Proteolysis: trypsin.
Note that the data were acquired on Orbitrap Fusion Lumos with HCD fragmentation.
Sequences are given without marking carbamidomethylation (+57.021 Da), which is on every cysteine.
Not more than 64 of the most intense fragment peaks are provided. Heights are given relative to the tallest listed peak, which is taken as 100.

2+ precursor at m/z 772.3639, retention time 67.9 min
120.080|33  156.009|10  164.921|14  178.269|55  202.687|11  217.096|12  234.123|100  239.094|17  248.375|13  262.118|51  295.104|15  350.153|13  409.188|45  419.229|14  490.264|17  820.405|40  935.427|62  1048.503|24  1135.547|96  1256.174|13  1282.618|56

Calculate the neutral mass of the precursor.
Mass (neutral) 1542.713 Da, computed as (m/z − 1.00728) × 2.

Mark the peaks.
419.229 = y4 | 490.264 = y5 +A | 820.405 = y8 +GCL | 935.427 = y9 +D | 1048.503 = y10 +L | 1135.547 = y11 +S | 1282.618 = y12 +F | 262.118 = b2 +NF | 409.188 = b3 +F | 234.123 = a2 | 120.080 = Imm-F

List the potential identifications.
NFFSLDGCLANSAK (confidence 99%)

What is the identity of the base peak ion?
Ion a2 is the peak at m/z 234.123: the first 2 residues (NF), charge 1+, minus CO.